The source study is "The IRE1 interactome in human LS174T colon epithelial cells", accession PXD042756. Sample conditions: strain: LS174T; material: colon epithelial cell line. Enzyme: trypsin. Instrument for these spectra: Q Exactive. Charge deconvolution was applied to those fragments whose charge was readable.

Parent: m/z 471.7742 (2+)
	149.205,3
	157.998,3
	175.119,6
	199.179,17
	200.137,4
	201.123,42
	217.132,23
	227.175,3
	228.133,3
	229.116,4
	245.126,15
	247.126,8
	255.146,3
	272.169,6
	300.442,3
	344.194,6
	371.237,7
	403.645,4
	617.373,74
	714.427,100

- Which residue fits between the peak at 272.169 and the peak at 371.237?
  For a gap of 99.068, the match is valine (V), with residue mass 99.068.

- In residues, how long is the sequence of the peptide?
  Length: 8 residues.

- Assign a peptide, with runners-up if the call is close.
  DLPFVVPR, almost certain, 99%

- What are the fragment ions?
  175.119 (y1), 272.169 (y2), 371.237 (y3), 617.373 (y5), 714.427 (y6), 229.116 (b2), 255.146 (y2-NH3), 201.123 (a2), 217.132 (int(PF-CO)), 245.126 (int(PF)), 344.194 (int(PFV))